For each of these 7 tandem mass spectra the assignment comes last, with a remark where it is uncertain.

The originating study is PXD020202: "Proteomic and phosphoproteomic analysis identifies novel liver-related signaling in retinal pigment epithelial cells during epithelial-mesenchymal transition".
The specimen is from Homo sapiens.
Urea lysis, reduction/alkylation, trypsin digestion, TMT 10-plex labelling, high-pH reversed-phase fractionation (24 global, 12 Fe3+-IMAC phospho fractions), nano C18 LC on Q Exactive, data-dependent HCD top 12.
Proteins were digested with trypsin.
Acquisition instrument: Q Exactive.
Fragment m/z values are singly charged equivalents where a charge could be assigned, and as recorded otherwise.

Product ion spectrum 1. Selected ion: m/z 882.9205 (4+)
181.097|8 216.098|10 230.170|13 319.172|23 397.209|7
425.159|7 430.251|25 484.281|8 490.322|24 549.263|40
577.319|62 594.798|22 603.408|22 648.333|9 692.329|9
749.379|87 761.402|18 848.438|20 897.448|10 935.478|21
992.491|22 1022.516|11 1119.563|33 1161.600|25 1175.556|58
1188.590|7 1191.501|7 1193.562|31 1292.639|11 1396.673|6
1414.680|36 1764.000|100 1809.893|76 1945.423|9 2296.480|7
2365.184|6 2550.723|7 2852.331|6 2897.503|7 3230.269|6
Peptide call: (tmt)-AEFPSSGSNSVLNTPPTTPES(ph)PSSVTVTEGSR, probability 0.99
Calculated mass: 3527.6508 Da; Neutral mass: 3527.653 Da
What each peak is:
* 319.17 = y3
* 549.26 = y5
* 648.33 = y6
* 749.38 = y7
* 935.48 = y9
* 1022.52 = y10
* 1119.56 = y11
* 430.25 = b2
* 577.32 = b3
* 761.40 = b5
* 848.44 = b6
* 992.49 = b8
* 1193.56 = b10
* 1292.64 = b11
* 216.10 = y4-NH3^2
* 1188.59 = y12-H3PO4
* 594.80 = y12-H3PO4^2
* 1414.68 = y14-H3PO4
* 1175.56 = b10-H2O
* 397.21 = internal-TPPT
* 230.17 = whole tag

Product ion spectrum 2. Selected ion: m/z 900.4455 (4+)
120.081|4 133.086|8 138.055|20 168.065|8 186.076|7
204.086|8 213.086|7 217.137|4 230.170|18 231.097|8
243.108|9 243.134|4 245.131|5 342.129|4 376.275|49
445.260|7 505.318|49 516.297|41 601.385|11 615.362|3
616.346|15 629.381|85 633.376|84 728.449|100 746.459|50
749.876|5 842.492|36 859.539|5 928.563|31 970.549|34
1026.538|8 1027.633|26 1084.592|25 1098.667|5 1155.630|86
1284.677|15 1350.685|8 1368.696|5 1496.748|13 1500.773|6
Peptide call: (tmt)-SQAIVNQNAETELMLEGDDDAVS(ph)LLQEK(tmt), probability 0.99
Calculated mass: 3597.7527 Da; Neutral mass: 3597.753 Da
What each peak is:
* 376.28 = y1
* 505.32 = y2
* 633.38 = y3
* 746.46 = y4
* 859.54 = y5
* 1026.54 = y6
* 445.26 = b2
* 516.30 = b3
* 629.38 = b4
* 728.45 = b5
* 842.49 = b6
* 970.55 = b7
* 1084.59 = b8
* 1155.63 = b9
* 1284.68 = b10
* 615.36 = y3-H2O
* 616.35 = y3-NH3
* 928.56 = y6-H3PO4
* 1027.63 = y7-H3PO4
* 1098.67 = y8-H3PO4
* 1500.77 = y12-H3PO4
* 1368.70 = b11-NH3
* 1496.75 = b12-H2O
* 601.39 = a4
* 213.09 = internal-ET-H2O
* 217.14 = internal-LM-CO
* 231.10 = internal-ET
* 243.11 = internal-NQ
* 243.13 = internal-EL
* 245.13 = internal-LM
* 230.17 = whole tag

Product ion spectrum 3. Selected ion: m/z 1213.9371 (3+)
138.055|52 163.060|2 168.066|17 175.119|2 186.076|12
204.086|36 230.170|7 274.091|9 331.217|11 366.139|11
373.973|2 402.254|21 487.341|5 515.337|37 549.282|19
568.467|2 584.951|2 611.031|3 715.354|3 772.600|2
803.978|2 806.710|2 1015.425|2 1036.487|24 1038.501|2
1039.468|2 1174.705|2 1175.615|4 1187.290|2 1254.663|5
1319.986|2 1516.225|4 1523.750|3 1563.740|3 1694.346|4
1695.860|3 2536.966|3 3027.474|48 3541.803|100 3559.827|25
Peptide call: (tmt)-TALPTSGSSAGELELLAGEVPARS(ph)PGAFDMSGVR, probability 0.55
Neutral mass: 3638.789 Da
What each peak is:
* 175.12 = y1
* 549.28 = y5
* 1036.49 = y10
* 331.22 = b1
* 402.25 = b2
* 515.34 = b3
* 715.35 = y14-H3PO4^2
* 3027.47 = y31-H3PO4
* 487.34 = a3
* 230.17 = whole tag

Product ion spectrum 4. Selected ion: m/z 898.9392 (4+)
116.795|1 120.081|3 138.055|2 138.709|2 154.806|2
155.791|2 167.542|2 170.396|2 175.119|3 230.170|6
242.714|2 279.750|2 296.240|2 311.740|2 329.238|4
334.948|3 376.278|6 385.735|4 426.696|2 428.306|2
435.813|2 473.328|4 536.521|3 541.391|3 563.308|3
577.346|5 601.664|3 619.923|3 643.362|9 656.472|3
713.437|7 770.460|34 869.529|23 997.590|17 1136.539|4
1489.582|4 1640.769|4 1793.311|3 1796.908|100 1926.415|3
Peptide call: (tmt)-LVVDGGTPVSGFGFRC(cam)PQEMFQRMEDTFR, probability 0.60
Neutral mass: 3591.728 Da
What each peak is:
* 175.12 = y1
* 541.39 = b3
* 713.44 = b5
* 770.46 = b6
* 120.08 = immonium F
* 230.17 = whole tag

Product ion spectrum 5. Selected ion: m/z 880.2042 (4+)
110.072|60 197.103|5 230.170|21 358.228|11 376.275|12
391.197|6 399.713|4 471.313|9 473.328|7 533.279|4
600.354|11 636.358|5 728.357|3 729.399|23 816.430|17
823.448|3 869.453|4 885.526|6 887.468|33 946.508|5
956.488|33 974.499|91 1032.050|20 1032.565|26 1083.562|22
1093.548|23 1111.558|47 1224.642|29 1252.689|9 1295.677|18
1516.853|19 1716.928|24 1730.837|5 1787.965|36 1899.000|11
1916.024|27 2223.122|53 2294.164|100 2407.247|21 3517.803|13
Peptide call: (tmt)-QLEESASHLAC(cam)FQAAESQLRPWLMEK(tmt), probability 0.99
Calculated mass: 3516.7899 Da; Neutral mass: 3516.788 Da
What each peak is:
* 376.28 = y1
* 636.36 = y3
* 1032.57 = y6
* 1516.85 = y10
* 823.45 = y11^2
* 1716.93 = y12
* 1787.97 = y13
* 1916.02 = y14
* 1032.05 = y15^2
* 2223.12 = y16
* 2294.16 = y17
* 2407.25 = y18
* 358.23 = b1
* 471.31 = b2
* 600.35 = b3
* 729.40 = b4
* 816.43 = b5
* 887.47 = b6
* 974.50 = b7
* 1111.56 = b8
* 1224.64 = b9
* 1295.68 = b10
* 728.36 = b11^2
* 1730.84 = b13
* 1899.00 = y14-NH3
* 869.45 = b6-H2O
* 956.49 = b7-H2O
* 1093.55 = b8-H2O
* 946.51 = a7
* 1083.56 = a8
* 3517.80 = prec
* 110.07 = immonium H
* 230.17 = whole tag

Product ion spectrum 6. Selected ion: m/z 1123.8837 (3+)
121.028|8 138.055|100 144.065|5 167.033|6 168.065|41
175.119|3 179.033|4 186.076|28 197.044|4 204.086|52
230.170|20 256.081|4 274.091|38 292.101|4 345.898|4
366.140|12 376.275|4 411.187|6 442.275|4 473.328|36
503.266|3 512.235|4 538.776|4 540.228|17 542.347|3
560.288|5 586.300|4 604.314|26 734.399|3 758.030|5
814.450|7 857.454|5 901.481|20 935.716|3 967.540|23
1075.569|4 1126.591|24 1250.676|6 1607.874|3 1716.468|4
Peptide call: (tmt)-DSATPLSPQPPSEEPATSPWPAEQS(ph)PK(tmt), probability 0.90
Calculated mass: 3368.6219 Da; Neutral mass: 3368.629 Da
What each peak is:
* 376.28 = y1
* 473.33 = y2
* 503.27 = b3
* 604.31 = b4
* 814.45 = b6
* 901.48 = b7
* 1126.59 = b9
* 542.35 = y3-H3PO4
* 967.54 = y7-H3PO4
* 1250.68 = y9-H3PO4
* 586.30 = b4-H2O
* 411.19 = internal-PPSE
* 540.23 = internal-PPSEE
* 230.17 = whole tag

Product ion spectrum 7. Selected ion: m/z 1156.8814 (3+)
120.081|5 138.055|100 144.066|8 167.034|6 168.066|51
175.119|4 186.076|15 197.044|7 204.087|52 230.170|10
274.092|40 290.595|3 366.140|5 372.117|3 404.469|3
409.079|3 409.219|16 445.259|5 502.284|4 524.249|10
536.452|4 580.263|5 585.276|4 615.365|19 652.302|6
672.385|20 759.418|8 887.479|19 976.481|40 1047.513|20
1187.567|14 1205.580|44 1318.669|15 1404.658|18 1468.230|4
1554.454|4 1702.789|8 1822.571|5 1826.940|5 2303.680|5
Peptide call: (tmt)-QSGLGSQC(cam)TGLFSTTVLGGSSS(ph)APNLQDYAR, probability 0.35; else (tmt)-QSGLGSQC(cam)TGLFSTTVLGGS(ph)SSAPNLQDYAR, probability 0.30; else (tmt)-QSGLGSQC(cam)TGLFSTTVLGGSS(ph)SAPNLQDYAR, probability 0.30
Same sequence; the site is what is uncertain.
Neutral mass: 3467.622 Da
What each peak is (top candidate):
* 175.12 = y1
* 409.22 = y3
* 524.25 = y4
* 652.30 = y5
* 976.48 = y8
* 445.26 = b2
* 502.28 = b3
* 615.37 = b4
* 672.39 = b5
* 759.42 = b6
* 887.48 = b7
* 1047.51 = b8
* 1205.58 = b10
* 1318.67 = b11
* 1404.66 = y14-H3PO4
* 1187.57 = b10-H2O
* 120.08 = immonium F
* 230.17 = whole tag